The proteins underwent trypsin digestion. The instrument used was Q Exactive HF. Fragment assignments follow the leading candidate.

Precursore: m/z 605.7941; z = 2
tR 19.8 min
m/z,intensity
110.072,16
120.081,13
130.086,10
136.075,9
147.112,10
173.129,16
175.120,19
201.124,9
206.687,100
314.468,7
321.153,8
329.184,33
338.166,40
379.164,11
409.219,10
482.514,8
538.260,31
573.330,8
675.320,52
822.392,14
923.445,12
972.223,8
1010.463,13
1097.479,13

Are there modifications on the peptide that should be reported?
No, there is none to report.

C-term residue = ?
Arginine, i.e. R.

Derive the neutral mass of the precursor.
By the relation M = (m/z − 1.00728) × 2, M is 1209.574 Da.

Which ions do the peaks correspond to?
175.120: y_1, 409.219: y_3, 538.260: y_4, 675.320: y_5, 338.166: y_5 2+, 822.392: y_6, 923.445: y_7, 1010.463: y_8, 201.124: b_2, 321.153: y_2-NH3, 173.129: a_2, 110.072: immonium H, 120.081: immonium F, 136.075: immonium Y

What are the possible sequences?
LSSTFHEAYR
P(correct): 99%